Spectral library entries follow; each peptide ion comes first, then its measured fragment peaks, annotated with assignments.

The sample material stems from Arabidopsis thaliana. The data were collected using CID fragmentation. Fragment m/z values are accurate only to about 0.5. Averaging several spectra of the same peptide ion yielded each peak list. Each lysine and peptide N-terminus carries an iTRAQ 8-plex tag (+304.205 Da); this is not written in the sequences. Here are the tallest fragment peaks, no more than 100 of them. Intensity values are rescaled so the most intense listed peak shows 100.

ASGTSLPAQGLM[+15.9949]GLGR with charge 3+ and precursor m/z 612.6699
<pre>
- 232.13 = 13 "y2"
- 288.26 = 7
- 297.16 = 8
- 305.40 = 10
- 345.53 = 11
- 402.21 = 35 "y4"
- 402.82 = 6
- 404.46 = 8
- 408.32 = 40
- 409.07 = 13
- 428.98 = 8
- 451.38 = 16
- 471.30 = 12
- 472.13 = 13
- 485.64 = 6
- 486.66 = 7
- 495.27 = 9 "b8^2"
- 499.56 = 7
- 503.55 = 13
- 508.51 = 89 "y10^2"
- 509.52 = 8
- 510.55 = 11
- 520.12 = 8
- 522.35 = 7
- 526.03 = 8
- 528.21 = 7
- 529.56 = 29
- 537.96 = 25
- 547.73 = 7
- 548.73 = 10
- 549.34 = 17 "y5"
- 550.63 = 11
- 559.53 = 8 "b9^2"
- 560.65 = 10
- 564.68 = 10
- 565.66 = 7
- 566.50 = 8
- 567.83 = 8
- 571.48 = 15
- 575.22 = 7
- 576.93 = 9
- 579.06 = 8
- 582.41 = 9
- 583.55 = 6
- 585.52 = 6
- 588.05 = 27 "b10^2"
- 591.42 = 10
- 592.60 = 13
- 593.36 = 7
- 594.07 = 8
- 594.83 = 7
- 596.18 = 11
- 597.10 = 7
- 598.63 = 15
- 600.75 = 10
- 601.46 = 12
- 602.27 = 26
- 603.05 = 40
- 604.13 = 13
- 633.58 = 8
- 635.77 = 8
- 644.58 = 12 "b11^2"
- 658.56 = 9
- 661.75 = 7
- 662.52 = 10 "y6"
- 664.42 = 12
- 690.39 = 11 "b5-H2O"
- 708.66 = 8
- 709.37 = 8
- 716.18 = 16
- 718.23 = 47 "b12^2"
- 719.45 = 25 "y7"
- 732.50 = 7
- 743.62 = 8
- 745.63 = 7
- 746.61 = 43 "b13^2"
- 757.43 = 9
- 765.21 = 15
- 766.32 = 9
- 775.47 = 7
- 782.88 = 8
- 788.84 = 14
- 793.80 = 7
- 794.64 = 8
- 803.13 = 100 "b14^2"
- 815.59 = 13
- 816.71 = 7
- 820.64 = 12
- 821.49 = 50 "b6"
- 822.58 = 12 "b6 13C"
- 830.52 = 15
- 831.75 = 16 "b15^2"
- 936.47 = 7
- 989.55 = 7 "b8"
- 1015.63 = 28 "y10"
- 1016.65 = 12 "y10 13C"
- 1020.06 = 7
- 1061.64 = 7
- 1079.63 = 15
- 1080.53 = 7
</pre>
Confidence: 0.99